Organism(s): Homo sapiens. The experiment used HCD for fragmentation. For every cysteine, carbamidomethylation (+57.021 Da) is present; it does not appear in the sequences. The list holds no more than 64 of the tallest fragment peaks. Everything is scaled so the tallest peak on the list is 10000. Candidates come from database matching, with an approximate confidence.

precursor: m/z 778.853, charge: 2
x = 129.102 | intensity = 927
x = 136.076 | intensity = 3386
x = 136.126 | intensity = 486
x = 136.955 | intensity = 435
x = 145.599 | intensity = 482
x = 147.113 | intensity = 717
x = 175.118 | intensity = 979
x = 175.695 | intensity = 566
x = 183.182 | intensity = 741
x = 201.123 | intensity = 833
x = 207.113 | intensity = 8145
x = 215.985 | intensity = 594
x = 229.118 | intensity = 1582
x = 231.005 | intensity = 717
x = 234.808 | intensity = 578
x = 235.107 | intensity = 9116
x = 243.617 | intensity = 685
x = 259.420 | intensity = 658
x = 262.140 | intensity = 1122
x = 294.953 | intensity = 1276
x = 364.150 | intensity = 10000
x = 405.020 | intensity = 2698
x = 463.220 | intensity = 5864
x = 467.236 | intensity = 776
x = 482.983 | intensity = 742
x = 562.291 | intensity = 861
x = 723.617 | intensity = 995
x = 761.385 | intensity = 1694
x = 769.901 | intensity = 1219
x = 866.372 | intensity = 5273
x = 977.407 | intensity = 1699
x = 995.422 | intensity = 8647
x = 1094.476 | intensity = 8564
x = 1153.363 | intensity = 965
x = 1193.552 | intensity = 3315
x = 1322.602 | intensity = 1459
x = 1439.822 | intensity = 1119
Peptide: AYEVVESSSDEVDK
Reliability: high, 99%
Lower-ranked matches: none found
Calculated monoisotopic mass: 1555.6890 Da
Bond coverage: 7 of 13
Source protein: Pleckstrin homology domain-containing family G member 5 (PLEKHG5, O94827)
Organism: Homo sapiens
Fragment ions:
x = 129.102 | intensity = 927 | ion = y1-H2O
x = 136.076 | intensity = 3386 | ion = Y immonium
x = 136.126 | intensity = 486 | ion = n/a
x = 136.955 | intensity = 435 | ion = n/a
x = 145.599 | intensity = 482 | ion = n/a
x = 147.113 | intensity = 717 | ion = y1
x = 175.118 | intensity = 979 | ion = n/a
x = 175.695 | intensity = 566 | ion = n/a
x = 183.182 | intensity = 741 | ion = n/a
x = 201.123 | intensity = 833 | ion = internal-EV-CO
x = 207.113 | intensity = 8145 | ion = a2
x = 215.985 | intensity = 594 | ion = n/a
x = 229.118 | intensity = 1582 | ion = internal-EV
x = 231.005 | intensity = 717 | ion = n/a
x = 234.808 | intensity = 578 | ion = n/a
x = 235.107 | intensity = 9116 | ion = b2
x = 243.617 | intensity = 685 | ion = n/a
x = 259.420 | intensity = 658 | ion = n/a
x = 262.140 | intensity = 1122 | ion = y2
x = 294.953 | intensity = 1276 | ion = n/a
x = 364.150 | intensity = 10000 | ion = b3
x = 405.020 | intensity = 2698 | ion = n/a
x = 463.220 | intensity = 5864 | ion = b4
x = 467.236 | intensity = 776 | ion = n/a
x = 482.983 | intensity = 742 | ion = n/a
x = 562.291 | intensity = 861 | ion = b5
x = 723.617 | intensity = 995 | ion = n/a
x = 761.385 | intensity = 1694 | ion = n/a
x = 769.901 | intensity = 1219 | ion = n/a
x = 866.372 | intensity = 5273 | ion = y8
x = 977.407 | intensity = 1699 | ion = y9-H2O
x = 995.422 | intensity = 8647 | ion = y9
x = 1094.476 | intensity = 8564 | ion = y10
x = 1153.363 | intensity = 965 | ion = n/a
x = 1193.552 | intensity = 3315 | ion = y11
x = 1322.602 | intensity = 1459 | ion = y12
x = 1439.822 | intensity = 1119 | ion = n/a